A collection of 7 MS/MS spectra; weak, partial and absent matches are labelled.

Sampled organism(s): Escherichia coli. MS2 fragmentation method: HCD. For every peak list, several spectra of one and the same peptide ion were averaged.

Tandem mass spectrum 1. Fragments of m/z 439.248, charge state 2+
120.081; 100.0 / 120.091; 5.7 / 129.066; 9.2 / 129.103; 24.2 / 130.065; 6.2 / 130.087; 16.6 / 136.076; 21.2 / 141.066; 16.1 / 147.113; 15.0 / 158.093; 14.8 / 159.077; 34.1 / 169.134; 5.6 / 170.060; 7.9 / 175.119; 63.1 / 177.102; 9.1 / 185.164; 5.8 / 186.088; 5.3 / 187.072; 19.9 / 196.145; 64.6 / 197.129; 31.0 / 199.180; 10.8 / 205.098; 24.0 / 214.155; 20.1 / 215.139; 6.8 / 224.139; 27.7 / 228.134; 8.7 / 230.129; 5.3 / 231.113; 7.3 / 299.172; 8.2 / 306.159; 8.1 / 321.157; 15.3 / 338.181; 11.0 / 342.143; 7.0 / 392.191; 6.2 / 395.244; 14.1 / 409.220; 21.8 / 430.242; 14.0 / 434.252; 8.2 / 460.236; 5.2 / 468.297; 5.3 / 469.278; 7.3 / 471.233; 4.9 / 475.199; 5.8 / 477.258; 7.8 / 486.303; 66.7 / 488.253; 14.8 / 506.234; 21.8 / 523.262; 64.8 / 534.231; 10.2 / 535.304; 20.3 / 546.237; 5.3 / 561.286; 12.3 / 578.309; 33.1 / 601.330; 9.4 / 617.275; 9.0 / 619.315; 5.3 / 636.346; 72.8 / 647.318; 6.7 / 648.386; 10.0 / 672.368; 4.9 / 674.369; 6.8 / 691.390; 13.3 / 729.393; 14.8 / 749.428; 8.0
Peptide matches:
1) QLINAYR, probability 99%
Taxon: Escherichia coli
Ion assignments: 175.119 -> y1; 338.181 -> y2; 409.220 -> y3; 523.262 -> y4; 636.346 -> y5; 749.428 -> y6; 469.278 -> b4; 158.093 -> y1-17; 321.157 -> y2-17; 392.191 -> y3-17; 506.234 -> y4-17; 619.315 -> y5-17; 224.139 -> b2-18; 214.155 -> a2; 430.242 -> precursor-18^2; 299.172 -> int INA; 136.076 -> immonium Y

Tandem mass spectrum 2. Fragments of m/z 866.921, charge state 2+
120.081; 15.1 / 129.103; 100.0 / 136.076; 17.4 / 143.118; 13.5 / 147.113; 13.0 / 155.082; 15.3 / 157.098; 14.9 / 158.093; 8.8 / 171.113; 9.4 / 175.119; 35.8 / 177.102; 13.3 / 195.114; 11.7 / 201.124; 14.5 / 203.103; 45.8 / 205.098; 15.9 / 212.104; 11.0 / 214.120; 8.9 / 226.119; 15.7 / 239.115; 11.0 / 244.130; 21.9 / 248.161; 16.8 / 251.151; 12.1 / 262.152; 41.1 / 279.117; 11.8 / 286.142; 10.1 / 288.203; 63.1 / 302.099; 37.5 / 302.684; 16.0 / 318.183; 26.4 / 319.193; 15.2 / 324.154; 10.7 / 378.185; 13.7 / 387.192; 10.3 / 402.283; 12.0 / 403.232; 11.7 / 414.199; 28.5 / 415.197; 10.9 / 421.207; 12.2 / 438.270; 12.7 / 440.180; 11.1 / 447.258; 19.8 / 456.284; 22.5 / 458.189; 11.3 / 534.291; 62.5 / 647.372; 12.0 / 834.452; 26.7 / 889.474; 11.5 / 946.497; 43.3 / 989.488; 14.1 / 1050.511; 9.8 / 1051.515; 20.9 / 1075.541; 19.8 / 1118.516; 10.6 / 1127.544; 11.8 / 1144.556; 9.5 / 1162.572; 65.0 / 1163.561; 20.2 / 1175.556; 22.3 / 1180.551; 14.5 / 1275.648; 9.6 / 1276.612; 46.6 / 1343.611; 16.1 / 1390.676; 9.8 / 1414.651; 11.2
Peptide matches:
1) GVGEDISD(me)GGNAISGAATK, probability 99%
Taxon: Escherichia coli
Ion assignments: 147.113 -> y1; 248.161 -> y2; 447.258 -> y5; 534.291 -> y6; 647.372 -> y7; 889.474 -> y10; 946.497 -> y11; 1075.541 -> y12; 1162.572 -> y13; 1275.648 -> y14; 1390.676 -> y15; 157.098 -> b2; 214.120 -> b3; 458.189 -> b5; 1343.611 -> b15; 1414.651 -> b16; 1144.556 -> y13-18; 440.180 -> b5-18; 129.103 -> a2; 226.119 -> int AAT-18; 244.130 -> int AAT; 286.142 -> int VGE; 302.099 -> int GED; 387.192 -> int ISD(me)G; 1163.561 -> y13+i

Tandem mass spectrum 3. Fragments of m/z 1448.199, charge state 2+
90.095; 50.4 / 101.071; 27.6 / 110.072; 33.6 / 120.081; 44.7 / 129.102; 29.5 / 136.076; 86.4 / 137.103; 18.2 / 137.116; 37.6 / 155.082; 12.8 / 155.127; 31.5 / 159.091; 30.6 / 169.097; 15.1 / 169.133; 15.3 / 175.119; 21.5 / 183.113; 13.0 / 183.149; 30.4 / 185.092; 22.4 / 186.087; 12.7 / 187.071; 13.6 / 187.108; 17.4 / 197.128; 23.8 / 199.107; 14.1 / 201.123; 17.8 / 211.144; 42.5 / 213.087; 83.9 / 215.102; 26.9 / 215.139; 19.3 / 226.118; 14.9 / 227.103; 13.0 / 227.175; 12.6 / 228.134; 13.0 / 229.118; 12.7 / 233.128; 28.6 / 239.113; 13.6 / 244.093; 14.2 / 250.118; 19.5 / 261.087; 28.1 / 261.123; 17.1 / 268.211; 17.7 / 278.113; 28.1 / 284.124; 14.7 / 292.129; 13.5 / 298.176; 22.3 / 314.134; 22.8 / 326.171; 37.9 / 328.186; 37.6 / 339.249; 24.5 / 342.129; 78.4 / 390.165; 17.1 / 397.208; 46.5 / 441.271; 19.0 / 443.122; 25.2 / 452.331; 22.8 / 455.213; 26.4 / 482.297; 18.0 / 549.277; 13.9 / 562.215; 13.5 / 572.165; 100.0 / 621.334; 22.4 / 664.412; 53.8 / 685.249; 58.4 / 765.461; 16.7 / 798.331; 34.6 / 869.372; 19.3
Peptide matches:
1) C(pyrocam)SPDELIAAVHTVATGGC(cam)YLTPDIAIK(pyrocam), probability 60%
2) another sequence or form, probability 40%
Ion assignments: 187.108 -> y1; 443.122 -> b4; 572.165 -> b5; 685.249 -> b6; 798.331 -> b7; 869.372 -> b8; 169.097 -> y1-18; 314.134 -> int TPD; 326.171 -> int PDI; 342.129 -> int PDE; 397.208 -> int PDIA; 455.213 -> int PDEL; 110.072 -> immonium H; 136.076 -> immonium Y

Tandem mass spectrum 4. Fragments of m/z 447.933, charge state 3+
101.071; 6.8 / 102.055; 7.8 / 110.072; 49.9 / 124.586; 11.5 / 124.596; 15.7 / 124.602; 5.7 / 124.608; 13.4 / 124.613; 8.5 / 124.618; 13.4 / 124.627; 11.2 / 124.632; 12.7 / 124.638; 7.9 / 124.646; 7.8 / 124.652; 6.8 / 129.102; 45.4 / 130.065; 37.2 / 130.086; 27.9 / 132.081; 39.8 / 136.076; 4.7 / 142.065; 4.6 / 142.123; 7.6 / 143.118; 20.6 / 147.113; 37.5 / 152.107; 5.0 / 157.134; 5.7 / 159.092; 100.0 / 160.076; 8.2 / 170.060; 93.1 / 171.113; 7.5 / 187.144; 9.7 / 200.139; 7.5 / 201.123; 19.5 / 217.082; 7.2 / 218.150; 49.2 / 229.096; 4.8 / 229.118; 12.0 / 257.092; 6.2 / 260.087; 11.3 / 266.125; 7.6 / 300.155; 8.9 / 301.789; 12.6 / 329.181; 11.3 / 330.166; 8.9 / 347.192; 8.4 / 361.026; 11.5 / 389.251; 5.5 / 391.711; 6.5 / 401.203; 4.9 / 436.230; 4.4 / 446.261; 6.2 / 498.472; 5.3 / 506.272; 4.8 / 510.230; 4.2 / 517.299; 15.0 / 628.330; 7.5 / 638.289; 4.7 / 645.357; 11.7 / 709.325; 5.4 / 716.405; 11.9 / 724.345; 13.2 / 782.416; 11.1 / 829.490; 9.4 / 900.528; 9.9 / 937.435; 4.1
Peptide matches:
1) LTNLALNNVNKK, probability 90%
Ion assignments: 147.113 -> y1; 389.251 -> y3; 716.405 -> y6; 829.490 -> y7; 900.528 -> y8; 329.181 -> b3; 129.102 -> y1-18; 130.086 -> y1-17; 187.144 -> a2

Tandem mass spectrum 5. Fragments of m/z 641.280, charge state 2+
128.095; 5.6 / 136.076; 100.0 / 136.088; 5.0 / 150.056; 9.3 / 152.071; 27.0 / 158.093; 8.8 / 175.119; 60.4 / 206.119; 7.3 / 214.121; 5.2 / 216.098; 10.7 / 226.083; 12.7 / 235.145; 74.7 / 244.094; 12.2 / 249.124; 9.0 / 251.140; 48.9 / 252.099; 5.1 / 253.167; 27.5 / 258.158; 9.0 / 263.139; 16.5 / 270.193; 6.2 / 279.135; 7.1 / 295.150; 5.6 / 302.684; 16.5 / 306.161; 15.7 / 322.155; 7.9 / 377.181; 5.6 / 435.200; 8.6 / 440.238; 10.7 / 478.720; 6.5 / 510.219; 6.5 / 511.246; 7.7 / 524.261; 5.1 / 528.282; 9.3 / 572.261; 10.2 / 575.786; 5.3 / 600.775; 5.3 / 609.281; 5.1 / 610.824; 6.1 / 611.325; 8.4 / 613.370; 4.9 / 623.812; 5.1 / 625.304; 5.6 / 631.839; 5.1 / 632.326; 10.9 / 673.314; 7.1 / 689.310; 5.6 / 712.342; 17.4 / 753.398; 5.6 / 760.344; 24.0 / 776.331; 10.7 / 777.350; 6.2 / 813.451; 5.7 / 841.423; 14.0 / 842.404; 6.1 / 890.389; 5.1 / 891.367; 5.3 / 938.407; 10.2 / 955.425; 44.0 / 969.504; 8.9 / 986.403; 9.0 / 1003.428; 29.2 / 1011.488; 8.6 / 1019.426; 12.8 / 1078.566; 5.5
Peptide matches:
1) YVNE(ox)STHEMR, probability 99%
Ion assignments: 175.119 -> y1; 306.161 -> y2; 435.200 -> y3; 572.261 -> y4; 673.314 -> y5; 760.344 -> y6; 1019.426 -> y8; 510.219 -> y8^2; 263.139 -> b2; 377.181 -> b3; 158.093 -> y1-17; 235.145 -> a2; 136.076 -> immonium Y

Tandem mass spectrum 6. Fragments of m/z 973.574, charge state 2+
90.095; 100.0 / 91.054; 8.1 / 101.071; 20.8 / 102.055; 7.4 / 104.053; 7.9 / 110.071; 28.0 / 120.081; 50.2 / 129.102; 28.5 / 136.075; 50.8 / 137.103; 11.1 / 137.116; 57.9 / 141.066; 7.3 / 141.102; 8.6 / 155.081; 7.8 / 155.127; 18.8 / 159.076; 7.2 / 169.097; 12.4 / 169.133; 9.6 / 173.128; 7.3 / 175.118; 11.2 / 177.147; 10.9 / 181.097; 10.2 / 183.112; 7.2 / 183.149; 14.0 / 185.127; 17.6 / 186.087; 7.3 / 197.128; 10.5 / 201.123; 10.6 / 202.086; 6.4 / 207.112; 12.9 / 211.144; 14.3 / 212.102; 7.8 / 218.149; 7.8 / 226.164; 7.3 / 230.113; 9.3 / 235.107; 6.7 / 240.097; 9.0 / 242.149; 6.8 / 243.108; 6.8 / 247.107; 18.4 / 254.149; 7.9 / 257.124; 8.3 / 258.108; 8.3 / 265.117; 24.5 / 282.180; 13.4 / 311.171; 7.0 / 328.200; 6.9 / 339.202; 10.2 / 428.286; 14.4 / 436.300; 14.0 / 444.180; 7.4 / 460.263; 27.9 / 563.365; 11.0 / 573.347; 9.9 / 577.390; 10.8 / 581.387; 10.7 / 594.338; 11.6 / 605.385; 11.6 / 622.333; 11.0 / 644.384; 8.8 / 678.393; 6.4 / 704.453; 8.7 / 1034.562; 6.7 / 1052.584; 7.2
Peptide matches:
1) K(+8)LGAAGVVVAGSGVQAIFGTK(+8), probability 90%
Taxon: Escherichia coli
Ion assignments: 155.127 -> y1; 460.263 -> y4; 573.347 -> y5; 644.384 -> y6; 605.385 -> b7; 704.453 -> b8; 137.116 -> y1-18; 678.393 -> b16-18^2; 577.390 -> a7; 101.071 -> immonium Q; 120.081 -> immonium F

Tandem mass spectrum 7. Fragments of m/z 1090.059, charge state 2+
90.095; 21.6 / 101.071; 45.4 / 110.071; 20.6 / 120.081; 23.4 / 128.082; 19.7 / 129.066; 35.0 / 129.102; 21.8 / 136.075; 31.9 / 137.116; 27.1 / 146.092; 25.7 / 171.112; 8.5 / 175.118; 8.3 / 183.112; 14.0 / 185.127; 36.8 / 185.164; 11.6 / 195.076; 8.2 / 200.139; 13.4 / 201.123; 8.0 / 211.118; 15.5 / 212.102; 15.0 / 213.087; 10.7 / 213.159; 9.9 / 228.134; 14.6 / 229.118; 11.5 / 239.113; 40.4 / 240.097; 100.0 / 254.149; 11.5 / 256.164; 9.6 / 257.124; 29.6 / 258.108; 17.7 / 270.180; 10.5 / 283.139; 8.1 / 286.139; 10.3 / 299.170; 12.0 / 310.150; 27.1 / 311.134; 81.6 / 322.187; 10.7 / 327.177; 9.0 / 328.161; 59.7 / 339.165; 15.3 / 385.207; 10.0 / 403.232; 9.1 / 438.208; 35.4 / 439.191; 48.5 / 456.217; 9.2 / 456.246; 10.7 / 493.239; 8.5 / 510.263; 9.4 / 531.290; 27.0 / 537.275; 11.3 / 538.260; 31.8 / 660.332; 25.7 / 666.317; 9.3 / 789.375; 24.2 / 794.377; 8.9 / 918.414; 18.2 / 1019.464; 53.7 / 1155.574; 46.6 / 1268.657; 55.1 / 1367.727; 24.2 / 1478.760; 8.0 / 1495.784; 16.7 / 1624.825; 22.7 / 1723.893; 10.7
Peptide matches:
1) QQAQVEQVLK(+8)TEEEQFAR(+10), probability 99%
Taxon: Escherichia coli
Ion assignments: 185.127 -> y1; 256.164 -> y2; 403.232 -> y3; 531.290 -> y4; 660.332 -> y5; 789.375 -> y6; 918.414 -> y7; 1019.464 -> y8; 1155.574 -> y9; 1268.657 -> y10; 1367.727 -> y11; 1495.784 -> y12; 1624.825 -> y13; 1723.893 -> y14; 257.124 -> b2; 328.161 -> b3; 456.217 -> b4; 1478.760 -> y12-17; 239.113 -> b2-18; 240.097 -> b2-17; 310.150 -> b3-18; 311.134 -> b3-17; 438.208 -> b4-18; 439.191 -> b4-17; 537.275 -> b5-18; 538.260 -> b5-17; 666.317 -> b6-18; 794.377 -> b7-18; 101.071 -> a1; 185.164 -> int VL-28; 200.139 -> int QV-28; 201.123 -> int VE-28; 213.159 -> int VL; 228.134 -> int QV; 229.118 -> int VE; 258.108 -> int EQ; 299.170 -> int AQV; 456.246 -> int VEQV; 120.081 -> immonium F